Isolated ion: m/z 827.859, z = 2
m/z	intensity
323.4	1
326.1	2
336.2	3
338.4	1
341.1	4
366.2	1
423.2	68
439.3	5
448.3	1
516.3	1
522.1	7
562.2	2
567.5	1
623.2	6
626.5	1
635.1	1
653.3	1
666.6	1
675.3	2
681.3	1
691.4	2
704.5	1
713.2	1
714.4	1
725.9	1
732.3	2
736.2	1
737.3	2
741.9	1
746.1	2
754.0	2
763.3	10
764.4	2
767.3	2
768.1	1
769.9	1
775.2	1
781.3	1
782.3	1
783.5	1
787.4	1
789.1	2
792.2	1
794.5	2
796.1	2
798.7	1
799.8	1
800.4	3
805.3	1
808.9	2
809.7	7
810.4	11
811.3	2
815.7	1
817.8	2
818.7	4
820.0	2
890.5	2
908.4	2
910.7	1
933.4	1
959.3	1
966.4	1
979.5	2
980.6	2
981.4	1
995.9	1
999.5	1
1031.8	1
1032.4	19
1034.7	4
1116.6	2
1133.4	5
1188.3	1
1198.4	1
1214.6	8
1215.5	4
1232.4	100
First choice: HYTNSSQDVTVPC(+47.98)R
Confidence: 85%
Other candidates: another sequence or form (prob. 15%)
Mods: trioxidation on C13
Formula: C66H103N21O27S
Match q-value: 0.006
Neutral mass: 1653.703 Da
Stretches of unproven order: H1-V9, P12-R14
What each peak is:
423.2,y3
522.1,y4
623.2,y5
800.4,b7-H2O
1032.4,b9
1133.4,b10
1214.6,b11-H2O
1232.4,b11

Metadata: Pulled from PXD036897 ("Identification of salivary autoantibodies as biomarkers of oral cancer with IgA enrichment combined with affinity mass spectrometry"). Taxon: Homo sapiens. Sample conditions: run type: fraction series; strain: OECM-1 and SCC4 cell lysate (mixed); material: antigens immunoprecipitated with salivary IgA; treatment: pull-down with pooled salivary IgA (peptide M beads); extract: SDS-PAGE in-gel tryptic digest; fraction: gel slice 06. Proteolytic enzyme: trypsin. Recorded with CID fragmentation (instrument: LTQ Orbitrap XL). The fragment scans are low resolution (about ±0.5 m/z).